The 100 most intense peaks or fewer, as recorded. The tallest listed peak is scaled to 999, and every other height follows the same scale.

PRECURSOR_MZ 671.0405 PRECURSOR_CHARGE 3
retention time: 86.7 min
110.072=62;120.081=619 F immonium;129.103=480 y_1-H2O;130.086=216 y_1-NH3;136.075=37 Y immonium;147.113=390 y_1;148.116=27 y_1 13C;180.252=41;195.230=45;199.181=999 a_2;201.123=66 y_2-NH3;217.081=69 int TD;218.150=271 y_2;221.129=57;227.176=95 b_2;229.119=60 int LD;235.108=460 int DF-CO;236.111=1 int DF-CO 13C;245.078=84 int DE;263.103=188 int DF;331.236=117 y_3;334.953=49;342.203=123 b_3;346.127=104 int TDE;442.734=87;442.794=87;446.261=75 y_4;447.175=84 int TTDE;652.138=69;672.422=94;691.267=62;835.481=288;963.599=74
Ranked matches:
1. LLDFTTDEIKYLLDLAK	0.99
Chemical formula: C94H151N19O29
Calculated monoisotopic mass: 2010.0925 Da
Mass error: +3.6 ppm
Explained intensity: 82%
Bond coverage: 6 of 16
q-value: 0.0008

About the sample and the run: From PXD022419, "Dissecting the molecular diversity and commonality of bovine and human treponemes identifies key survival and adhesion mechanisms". Conditions of this sample: material: cell pellet. The sample was digested using trypsin. The instrument used was Q Exactive.